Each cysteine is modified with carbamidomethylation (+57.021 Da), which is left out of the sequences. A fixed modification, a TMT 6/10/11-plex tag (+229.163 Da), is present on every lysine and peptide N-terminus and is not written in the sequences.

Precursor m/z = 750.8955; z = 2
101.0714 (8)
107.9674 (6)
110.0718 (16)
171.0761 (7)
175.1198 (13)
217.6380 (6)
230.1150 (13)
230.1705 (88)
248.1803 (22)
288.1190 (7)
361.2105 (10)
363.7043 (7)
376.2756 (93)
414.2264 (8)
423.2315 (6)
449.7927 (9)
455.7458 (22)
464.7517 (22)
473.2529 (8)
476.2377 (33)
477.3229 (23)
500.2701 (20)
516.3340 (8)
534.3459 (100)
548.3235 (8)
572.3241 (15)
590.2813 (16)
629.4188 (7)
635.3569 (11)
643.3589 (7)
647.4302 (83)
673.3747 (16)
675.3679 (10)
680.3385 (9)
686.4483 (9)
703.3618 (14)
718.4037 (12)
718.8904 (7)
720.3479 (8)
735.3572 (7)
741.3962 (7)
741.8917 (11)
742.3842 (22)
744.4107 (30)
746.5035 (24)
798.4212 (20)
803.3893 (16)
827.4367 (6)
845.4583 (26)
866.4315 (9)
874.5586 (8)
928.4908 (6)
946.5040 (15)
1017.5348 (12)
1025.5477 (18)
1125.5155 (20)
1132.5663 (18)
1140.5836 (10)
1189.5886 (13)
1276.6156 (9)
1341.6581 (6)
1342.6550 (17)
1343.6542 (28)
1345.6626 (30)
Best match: MDNIYSGDK (0.99)
Mods: only the fixed ones
Elemental formula: C59[13C]8H107N13[15N]2O21S
Theoretical neutral mass: 1499.7696 Da
Error: +4.6 ppm
Intensity explained: 33%
Measured neutral mass: 1499.776 Da
Explained peaks: whole tag at 230.1705 | b1 at 361.2105 | y1 at 376.2756 | b2 at 476.2377 | y3 at 548.3235 | b3 at 590.2813 | y4 at 635.3569 | a4 at 675.3679 | b4 at 703.3618 | precursor-H2O 2+ at 741.8917 | precursor-NH3 2+ at 742.3842 | y5 at 798.4212 | b5 at 866.4315 | y7 at 1025.5477 | b8 at 1125.5155 | y8 at 1140.5836

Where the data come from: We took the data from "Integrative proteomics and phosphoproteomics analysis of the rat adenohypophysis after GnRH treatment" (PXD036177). The sample originates from Rattus norvegicus. The sample: material: adenohypophysis; multiplexed conditions: negative control and GnRH (gonadorelin) treated. The protein sample was treated with trypsin for digestion. Spectra were recorded on Q Exactive HF using HCD fragmentation.